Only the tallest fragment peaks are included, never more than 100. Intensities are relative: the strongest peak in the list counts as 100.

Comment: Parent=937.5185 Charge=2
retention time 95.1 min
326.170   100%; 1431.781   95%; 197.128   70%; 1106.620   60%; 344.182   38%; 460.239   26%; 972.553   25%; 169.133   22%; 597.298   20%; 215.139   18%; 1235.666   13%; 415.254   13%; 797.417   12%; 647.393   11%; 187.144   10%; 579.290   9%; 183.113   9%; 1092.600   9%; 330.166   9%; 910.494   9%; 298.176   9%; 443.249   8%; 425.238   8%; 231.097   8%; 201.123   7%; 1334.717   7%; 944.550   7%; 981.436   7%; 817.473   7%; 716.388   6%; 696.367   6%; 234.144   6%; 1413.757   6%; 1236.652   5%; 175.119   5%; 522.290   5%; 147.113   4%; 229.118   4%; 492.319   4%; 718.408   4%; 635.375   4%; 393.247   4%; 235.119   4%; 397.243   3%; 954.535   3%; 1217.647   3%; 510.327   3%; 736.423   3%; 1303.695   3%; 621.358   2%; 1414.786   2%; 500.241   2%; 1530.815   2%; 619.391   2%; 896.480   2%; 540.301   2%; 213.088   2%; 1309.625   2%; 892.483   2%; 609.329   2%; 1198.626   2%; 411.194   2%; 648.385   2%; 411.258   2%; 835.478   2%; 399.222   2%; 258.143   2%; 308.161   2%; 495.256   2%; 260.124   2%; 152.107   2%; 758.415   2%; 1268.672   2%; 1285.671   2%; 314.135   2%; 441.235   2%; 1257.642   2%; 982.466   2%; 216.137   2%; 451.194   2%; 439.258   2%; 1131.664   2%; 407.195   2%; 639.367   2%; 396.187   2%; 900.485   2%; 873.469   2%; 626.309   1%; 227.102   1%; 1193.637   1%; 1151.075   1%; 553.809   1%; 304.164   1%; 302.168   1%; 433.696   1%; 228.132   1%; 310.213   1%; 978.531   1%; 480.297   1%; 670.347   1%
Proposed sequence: LTEVPVEPVLTVHPESK [99%]
Mods: none; Formula: C85H140N20O27; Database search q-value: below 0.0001; Measured neutral mass: 1873.022 Da
What each peak is:
y1 147.113
y2 234.144
y4 460.239
y5 597.298
y6 696.367
y7 797.417
y8 910.494
y10 1106.620
y10(2+) 553.809
y11 1235.666
y12 1334.717
y13 1431.781
y13(2+) 716.388
b2 215.139
b3 344.182
b4 443.249
b5 540.301
b6 639.367
b13 1414.786
y5-H2O 579.290
y8-H2O 892.483
y11-H2O 1217.647
y11-H2O(2+) 609.329
b2-H2O 197.128
b3-H2O 326.170
b4-H2O 425.238
b5-H2O 522.290
b6-H2O 621.358
a2 187.144
a4 415.254
internal TV-H2O 183.113
internal TV 201.123
internal TE-H2O 213.088
internal EP 227.102
internal EV 229.118
internal TE 231.097
internal HP 235.119
internal PVL 310.213
internal PES 314.135
internal TEV 330.166
internal PVLT 411.258
internal EPVL 439.258
internal HPES 451.194
internal PVLTV 510.327
internal PVEPVL 635.375

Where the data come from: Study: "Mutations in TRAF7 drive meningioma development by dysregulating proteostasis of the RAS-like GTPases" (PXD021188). Organism: Homo sapiens. Conditions of this sample: material: primary meningeal cells; extract: tryptic digest, total proteome. Proteolytic enzyme: trypsin. For these measurements the instrument was Q Exactive HF.